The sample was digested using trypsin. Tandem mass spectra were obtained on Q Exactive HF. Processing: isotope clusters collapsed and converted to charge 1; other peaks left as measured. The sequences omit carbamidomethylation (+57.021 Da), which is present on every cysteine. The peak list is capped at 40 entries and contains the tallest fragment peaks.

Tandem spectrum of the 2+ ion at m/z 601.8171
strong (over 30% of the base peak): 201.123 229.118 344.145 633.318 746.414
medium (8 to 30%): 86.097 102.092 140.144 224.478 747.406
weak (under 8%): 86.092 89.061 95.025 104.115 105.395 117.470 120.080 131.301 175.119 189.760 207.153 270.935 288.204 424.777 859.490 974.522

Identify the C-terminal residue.
Arginine, written R.

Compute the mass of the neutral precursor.
First m/z − 1.00728, then × 2: 1201.620 Da.

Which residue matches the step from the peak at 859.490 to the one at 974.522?
Observed 115.032, residue mass 115.027, matched to aspartate (D).

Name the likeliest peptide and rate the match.
DLDIISEELR
Estimated confidence: 0.99

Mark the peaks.
immonium L/I 86.097
y1 175.119
a2 201.123
b2 229.118
y2 288.204
b3 344.145
y5 633.318
y6 746.414
y7 859.490
y8 974.522

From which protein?
Obg-like ATPase 1 (BJF96_g7614, A0A2J8BWH0), residues 143 to 152.

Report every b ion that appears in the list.
b2 and b3.